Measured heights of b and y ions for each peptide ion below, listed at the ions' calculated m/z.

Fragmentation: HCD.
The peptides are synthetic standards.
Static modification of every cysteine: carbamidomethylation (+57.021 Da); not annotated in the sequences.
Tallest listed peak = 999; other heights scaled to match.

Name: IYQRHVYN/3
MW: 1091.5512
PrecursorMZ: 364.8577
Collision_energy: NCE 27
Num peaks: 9
133.061 831 y1
296.124 483 y2
349.690 651 b5 2+
399.224 281 b6 2+
490.241 471 y7 2+
561.314 157 b4
688.353 270 y5
698.373 999 b5
816.411 191 y6

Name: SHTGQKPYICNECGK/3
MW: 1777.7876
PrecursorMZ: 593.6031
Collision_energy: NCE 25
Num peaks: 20
204.134 23 y2
225.098 471 b2
326.146 80 b3
364.165 34 y3
450.222 34 b8 2+
506.764 46 b9 2+
511.226 34 b5
570.744 126 y9 2+
586.779 23 b10 2+
607.250 34 y5
634.792 46 y10 2+
639.321 46 b6
708.322 34 b12 2+
727.332 310 y12 2+
767.281 126 y6
777.856 999 y13 2+
816.848 23 b14 2+
880.365 57 y7
1043.428 34 y8
1140.481 161 y9

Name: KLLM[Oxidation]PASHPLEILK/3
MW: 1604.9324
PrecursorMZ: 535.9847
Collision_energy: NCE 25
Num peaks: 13
147.113 333 y1
356.734 666 y6 2+
447.747 500 b8 2+
552.815 500 b10 2+
617.337 500 b11 2+
626.342 333 y11 2+
673.879 666 b12 2+
682.884 666 y12 2+
712.460 999 y6
730.421 333 b13 2+
739.426 833 y13 2+
894.487 166 b8
1104.641 166 y10

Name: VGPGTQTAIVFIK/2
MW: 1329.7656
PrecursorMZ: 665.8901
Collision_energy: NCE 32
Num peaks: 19
147.113 230 y1
157.097 20 b2
260.197 170 y2
311.171 60 b4
407.265 210 y3
506.334 170 y4
587.845 999 y11 2+
616.356 330 y12 2+
619.418 60 y5
690.455 150 y6
712.362 20 b8
791.503 300 y7
825.446 70 b9
919.561 210 y8
924.515 40 b10
1020.609 140 y9
1077.630 230 y10
1174.683 70 y11
1231.704 20 y12

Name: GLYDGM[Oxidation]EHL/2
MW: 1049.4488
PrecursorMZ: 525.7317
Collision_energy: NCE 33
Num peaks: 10
132.102 30 y1
171.113 300 b2
269.161 450 y2
334.176 20 b3
398.203 140 y3
440.679 150 y7 2+
545.239 40 y4
602.260 749 y5
717.287 999 y6
880.351 749 y7

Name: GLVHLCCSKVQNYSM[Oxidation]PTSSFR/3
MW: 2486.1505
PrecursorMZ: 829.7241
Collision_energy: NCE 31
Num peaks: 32
171.113 150 b2
175.119 200 y1
322.187 50 y2
347.680 40 y6 2+
407.240 350 b4
409.219 60 y3
496.251 120 y4
520.324 250 b5
577.794 100 b10 2+
597.299 90 y5
641.823 120 b11 2+
680.355 120 b6
694.352 999 y6
698.845 60 b12 2+
780.377 60 b13 2+
780.877 100 y13 2+
824.393 50 y14 2+
840.385 140 b7
841.387 150 y7
904.409 50 y15 2+
927.418 150 b8
928.419 370 y8
984.424 130 y16 2+
1040.966 100 y17 2+
1055.512 180 b9
1091.483 150 y9
1109.495 110 y18 2+
1154.581 70 b10
1205.526 160 y10
1333.584 130 y11
1396.682 80 b12
1432.653 50 y12

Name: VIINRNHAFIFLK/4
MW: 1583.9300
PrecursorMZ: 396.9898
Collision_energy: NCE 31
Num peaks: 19
147.113 999 y1
213.160 196 b2
260.197 666 y2
407.265 685 y3
420.572 39 y10 3+
424.248 274 b7 2+
438.261 78 y7 2+
458.266 607 y11 3+
459.767 372 b8 2+
495.961 294 y12 3+
520.349 353 y4
533.301 215 b9 2+
573.333 39 y9 2+
589.843 39 b10 2+
630.354 646 y10 2+
667.418 529 y5
686.896 450 y11 2+
710.431 78 b6
738.455 255 y6

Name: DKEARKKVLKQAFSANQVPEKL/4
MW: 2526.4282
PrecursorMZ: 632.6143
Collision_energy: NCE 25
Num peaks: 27
132.102 43 y1
243.650 130 y4 2+
260.197 152 y2
414.235 43 y7 2+
465.953 43 b12 3+
486.292 999 y4
514.975 109 b13 3+
543.986 65 b14 3+
567.665 152 b15 3+
585.361 217 y5
605.679 261 b16 3+
648.366 803 b17 3+
681.388 391 b18 3+
698.425 43 b12 2+
713.419 65 y6
756.753 43 b20 3+
762.109 65 y20 3+
771.959 65 b13 2+
815.475 43 b14 2+
827.462 87 y7
850.994 174 b15 2+
898.499 22 y8
900.523 22 y16 2+
908.015 174 b16 2+
972.045 282 b17 2+
985.531 43 y9
1021.579 87 b18 2+

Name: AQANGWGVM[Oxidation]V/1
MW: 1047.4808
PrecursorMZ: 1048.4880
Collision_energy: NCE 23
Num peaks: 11
265.122 220 y2
421.212 150 y4
442.204 130 b5
607.291 559 y5
628.284 799 b6
664.312 340 y6
685.305 230 b7
778.355 370 y7
784.374 999 b8
849.392 509 y8
931.409 559 b9